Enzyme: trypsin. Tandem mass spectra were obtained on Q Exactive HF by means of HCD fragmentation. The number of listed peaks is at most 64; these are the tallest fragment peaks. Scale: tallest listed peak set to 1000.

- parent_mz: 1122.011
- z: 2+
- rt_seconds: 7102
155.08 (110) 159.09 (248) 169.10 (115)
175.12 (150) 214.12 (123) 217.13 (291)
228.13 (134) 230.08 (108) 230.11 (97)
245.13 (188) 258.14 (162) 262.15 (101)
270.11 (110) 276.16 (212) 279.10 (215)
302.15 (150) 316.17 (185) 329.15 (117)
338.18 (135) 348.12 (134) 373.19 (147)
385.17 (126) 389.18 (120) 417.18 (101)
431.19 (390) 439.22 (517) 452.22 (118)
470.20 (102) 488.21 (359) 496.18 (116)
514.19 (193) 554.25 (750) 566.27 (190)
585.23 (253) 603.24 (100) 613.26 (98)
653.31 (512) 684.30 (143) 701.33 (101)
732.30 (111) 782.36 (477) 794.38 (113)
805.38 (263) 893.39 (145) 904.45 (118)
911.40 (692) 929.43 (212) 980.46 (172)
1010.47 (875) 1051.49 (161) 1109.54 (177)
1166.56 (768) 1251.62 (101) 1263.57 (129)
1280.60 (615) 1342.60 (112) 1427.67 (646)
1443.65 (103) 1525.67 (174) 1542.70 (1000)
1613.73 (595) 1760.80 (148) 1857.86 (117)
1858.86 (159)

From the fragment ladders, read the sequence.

The precursor appears at m/z 1122.011 with charge 2+; its neutral mass is 2242.007 Da.

The y series is read from the C-terminus and starts from water plus a proton (19.018):
y2 276.16: +257.14 = a gap that could be E + K, or R + T
y3 439.22: +163.06 = Y
y4 554.25: +115.03 = D
y5 653.31: +99.06 = V
y6 782.36: +129.05 = E
y7 911.40: +129.04 = E
y8 1010.47: +99.07 = V
y9 1109.54: +99.07 = V
y10 1166.56: +57.02 = G
y11 1280.60: +114.04 = N
y12 1427.67: +147.07 = F
y13 1542.70: +115.03 = D
y14 1613.73: +71.03 = A
y15 1760.80: +147.07 = F
y16 1857.86: +97.06 = P
Between the last y ion and the whole peptide (MH+): 385.15 = unidentified residues

The b series is read from the N-terminus and starts from a proton (1.007):
b2 214.12: +213.11 = a gap that could be G + R, or N + V
b3 329.15: +115.03 = D
b(n) 701.33: +372.18 = unidentified residues

Across the two ladders, b 329.15 to the complement of y 1857.86: 57.01 = G

Sequence with mass gaps: {213.11}DGPFADFNGVVEEVDY{257.14}.

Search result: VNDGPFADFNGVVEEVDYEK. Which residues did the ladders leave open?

The gap of 213.11 is VN, calculated 213.111.
The gap of 257.14 is EK, calculated 257.138.
Its calculated mass is 2242.007 Da, and the precursor gives 2242.007.

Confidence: very strong, 99%
Annotation: y2 276.16, y3 439.22, y4 554.25, y5 653.31, y6 782.36, y7 911.40, y8 1010.47, y9 1109.54, y10 1166.56, y11 1280.60, y12 1427.67, y13 1542.70, y14 1613.73, y15 1760.80, y16 1857.86, y16 2+ 929.43, b2 214.12, b3 329.15, b7 701.33, y2-H2O 258.14, y7-H2O 893.39, y11-NH3 1263.57, y13-NH3 1525.67, b6-NH3 613.26, b7-NH3 684.30, b14-H2O 1443.65, int. GP 155.08, int. PF-CO 217.13, int. ND 230.08, int. PF 245.13, int. DGP 270.11, int. DY 279.10, int. GPF 302.15, int. PFA 316.17, int. GPFA 373.19, int. DGPF 417.18, int. PFAD 431.19, y16 isotope 1858.86